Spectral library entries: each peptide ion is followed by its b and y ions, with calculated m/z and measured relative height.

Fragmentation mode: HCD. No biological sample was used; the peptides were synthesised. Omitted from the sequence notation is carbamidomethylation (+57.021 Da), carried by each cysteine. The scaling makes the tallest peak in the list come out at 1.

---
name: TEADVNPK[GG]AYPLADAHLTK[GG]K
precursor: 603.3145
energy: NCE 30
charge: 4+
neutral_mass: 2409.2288
mz: [147.113,231.098,302.135,370.724,389.251,403.231,406.243,417.162,463.756,485.235,490.298,499.275,516.230,555.817,594.328,602.286,603.292,604.343,630.273,632.343,665.365,685.875,721.394,727.387,740.441,770.401,811.478,842.462,890.989,926.505,948.010,997.543,1110.627,1207.679]
h: [0.07,0.38,0.06,0.08,0.02,0.08,0.13,0.09,0.03,0.02,0.09,0.06,0.05,0.05,0.87,0.02,0.15,1.00,0.07,0.13,0.02,0.34,0.32,0.09,0.05,0.02,0.06,0.05,0.40,0.07,0.06,0.09,0.04,0.08]
ion: ["y1","b2","b3","y5 2+","y2","y10 3+","y6 2+","b4","y7 2+","b8 2+","y3","y8 2+","b5","y9 2+","y14 3+","b10 2+","b16 3+","y10 2+","b6","y15 3+","y16 3+","y11 2+","y12 2+","y18 3+","y5","y19 3+","y6","y13 2+","y14 2+","y7","y15 2+","y8","y9","y10"]

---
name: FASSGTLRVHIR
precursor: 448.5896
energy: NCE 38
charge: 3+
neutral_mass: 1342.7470
mz: [175.119,219.113,288.203,397.261,425.262,447.785,476.296,519.812,524.330,563.328,598.847]
h: [0.59,0.17,0.07,0.05,0.14,0.03,0.11,0.17,0.17,1.00,0.60]
ion: ["y1","b2","y2","y6 2+","y3","y7 2+","y8 2+","y9 2+","y4","y10 2+","y11 2+"]

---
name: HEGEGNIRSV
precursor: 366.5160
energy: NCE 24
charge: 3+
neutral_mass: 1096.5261
mz: [118.086,205.118,237.655,267.109,324.130,361.219,453.173,474.303,510.194,588.346,624.237]
h: [0.16,0.18,0.07,0.25,0.37,1.00,0.45,0.56,0.30,0.11,0.41]
ion: ["y1","y2","y4 2+","b2","b3","y3","b4","y4","b5","y5","b6"]

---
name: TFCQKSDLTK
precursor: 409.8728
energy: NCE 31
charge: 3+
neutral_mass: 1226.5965
mz: [147.113,248.160,249.123,346.203,361.245,409.154,410.232,476.271,490.247,563.304,563.782,691.398,819.457,979.488,980.451]
h: [0.58,0.41,0.13,0.03,0.28,0.04,0.14,0.12,1.00,0.45,0.64,0.41,0.21,0.04,0.03]
ion: ["y1","y2","b2","y6 2+","y3","b3","y7 2+","y4","y8 2+","y5","y9 2+","y6","y7","y8","b8"]

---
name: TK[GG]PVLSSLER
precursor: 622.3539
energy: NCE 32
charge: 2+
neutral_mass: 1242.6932
mz: [175.119,344.193,450.761,504.278,571.830,591.310,704.394,803.462,900.515]
h: [0.03,0.13,0.04,0.01,0.03,0.03,0.05,0.04,1.00]
ion: ["y1","b2","y8 2+","y4","y9 2+","y5","y6","y7","y8"]

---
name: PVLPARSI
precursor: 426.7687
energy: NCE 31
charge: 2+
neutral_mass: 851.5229
mz: [197.128,272.166,310.213,375.235,446.272,543.325,656.409,755.477]
h: [0.58,0.07,0.06,0.01,0.03,1.00,0.69,0.25]
ion: ["b2","y5 2+","b3","y3","y4","y5","y6","y7"]

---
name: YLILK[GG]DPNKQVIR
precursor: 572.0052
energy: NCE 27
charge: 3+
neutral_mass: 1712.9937
mz: [175.119,277.155,390.239,427.764,485.277,515.330,606.346,662.888,719.430,775.972,854.521,860.488,969.548,1211.686]
h: [0.02,0.21,0.04,0.09,0.02,0.02,0.20,0.44,1.00,0.15,0.07,0.02,0.04,0.01]
ion: ["y1","b2","b3","y7 2+","y8 2+","y4","y9 2+","y10 2+","y11 2+","y12 2+","y7","b6","y8","y9"]

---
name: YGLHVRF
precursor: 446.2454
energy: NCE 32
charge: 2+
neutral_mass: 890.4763
mz: [166.086,221.092,279.661,322.187,336.203,363.706,364.714,421.256,471.235,558.315,671.399,728.420]
h: [0.14,0.25,0.82,0.17,0.21,0.04,0.45,0.57,0.05,1.00,0.22,0.68]
ion: ["y1","b2","y4 2+","y2","y5 2+","b6 2+","y6 2+","y3","b4","y4","y5","y6"]

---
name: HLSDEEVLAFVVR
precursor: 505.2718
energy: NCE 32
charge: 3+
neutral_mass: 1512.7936
mz: [175.119,251.150,260.666,274.187,296.184,338.182,356.151,373.256,405.685,453.209,462.227,520.324,582.252,591.361,704.445,711.294,803.514,810.363,923.447,994.484]
h: [0.13,0.17,0.03,0.09,0.02,0.03,0.03,0.22,0.03,0.12,0.03,0.69,0.23,1.00,0.58,0.92,0.07,0.72,0.07,0.04]
ion: ["y1","b2","y4 2+","y2","y5 2+","b3","b6 2+","y3","b7 2+","b4","b8 2+","y4","b5","y5","y6","b6","y7","b7","b8","b9"]

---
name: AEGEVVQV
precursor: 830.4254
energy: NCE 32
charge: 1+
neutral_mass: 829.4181
mz: [201.087,246.145,258.108,345.213,387.151,486.219,585.288]
h: [0.41,0.26,0.43,0.40,1.00,0.86,0.24]
ion: ["b2","y2","b3","y3","b4","b5","b6"]